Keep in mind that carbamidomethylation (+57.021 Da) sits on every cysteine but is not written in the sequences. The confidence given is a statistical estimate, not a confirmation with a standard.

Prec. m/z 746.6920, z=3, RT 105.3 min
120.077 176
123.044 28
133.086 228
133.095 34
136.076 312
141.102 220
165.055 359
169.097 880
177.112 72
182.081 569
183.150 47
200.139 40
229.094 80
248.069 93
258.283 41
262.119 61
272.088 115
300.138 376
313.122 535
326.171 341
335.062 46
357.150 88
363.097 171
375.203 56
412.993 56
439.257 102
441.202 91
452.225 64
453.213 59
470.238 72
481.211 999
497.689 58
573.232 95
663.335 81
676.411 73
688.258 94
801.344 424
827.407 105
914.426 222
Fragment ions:
ion	m/z
y1 +Y	182.081
y2 +M	313.122
y4 +PA	481.211
b2 +SC	248.069
b3 +D	363.097
b5 +PL	573.232
b6 +D	688.258
b7 +L	801.344
b8 +L	914.426
int PA-CO	141.102
int PA	169.097
int NN	229.094
int FN	262.119
int PAM	300.138
int DPL	326.171
int QNN	357.150
int LFN	375.203
int PLDL	439.257
int NIQN	470.238
imm Y	136.076
Best match: SCDPLDLLFNIQNNIPAMY 99%
Modifications: only the fixed ones; Molecular formula: C99H152N24O31S2; Precursor error: +2.0 ppm; Matched intensity: 77%; Measured neutral mass: 2237.054 Da; Cleavage: one end was not made by the enzyme

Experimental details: Sample from Plasmodium falciparum 3D7. Conditions of this sample: strain: 3D7; material: schizont-stage parasites (saponin-lysed infected erythrocytes); treatment: vehicle (DMSO); time: 11 hours labelling, 34 to 45 hours post-invasion; medium: RPMI 1640 with Albumax II; extract: YnMyr-labelled proteins, neutravidin enriched. Digestion of the proteins employed trypsin. Data acquired on Q Exactive.